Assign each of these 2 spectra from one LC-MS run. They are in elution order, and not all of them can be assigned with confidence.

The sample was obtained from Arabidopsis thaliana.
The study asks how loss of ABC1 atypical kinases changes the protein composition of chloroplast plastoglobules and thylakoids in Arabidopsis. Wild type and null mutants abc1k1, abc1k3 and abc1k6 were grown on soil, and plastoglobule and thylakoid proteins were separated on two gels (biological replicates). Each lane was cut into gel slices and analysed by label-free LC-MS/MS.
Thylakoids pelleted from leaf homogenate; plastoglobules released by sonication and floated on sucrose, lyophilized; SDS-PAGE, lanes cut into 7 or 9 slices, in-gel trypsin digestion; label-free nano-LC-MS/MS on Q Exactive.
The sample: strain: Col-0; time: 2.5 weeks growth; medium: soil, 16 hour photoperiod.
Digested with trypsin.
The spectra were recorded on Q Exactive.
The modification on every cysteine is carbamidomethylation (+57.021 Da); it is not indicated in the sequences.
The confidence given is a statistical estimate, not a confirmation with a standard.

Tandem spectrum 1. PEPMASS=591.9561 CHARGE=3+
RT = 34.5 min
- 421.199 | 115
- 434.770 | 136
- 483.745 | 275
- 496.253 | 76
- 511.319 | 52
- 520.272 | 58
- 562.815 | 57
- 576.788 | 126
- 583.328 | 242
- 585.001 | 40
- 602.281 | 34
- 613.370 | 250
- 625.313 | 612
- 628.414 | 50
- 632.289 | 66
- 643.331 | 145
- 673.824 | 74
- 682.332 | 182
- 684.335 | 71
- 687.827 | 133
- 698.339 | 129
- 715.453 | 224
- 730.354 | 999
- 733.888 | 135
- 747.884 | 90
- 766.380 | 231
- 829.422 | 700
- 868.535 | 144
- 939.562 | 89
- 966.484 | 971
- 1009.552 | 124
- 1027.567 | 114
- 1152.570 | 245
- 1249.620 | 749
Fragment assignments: -
Plausible peptides: unidentified

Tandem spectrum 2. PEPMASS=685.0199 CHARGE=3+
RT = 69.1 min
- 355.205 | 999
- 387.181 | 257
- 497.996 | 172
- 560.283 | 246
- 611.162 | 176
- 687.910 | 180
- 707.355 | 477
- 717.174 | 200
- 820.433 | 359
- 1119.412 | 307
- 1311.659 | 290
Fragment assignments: -
Plausible peptides: no peptide assigned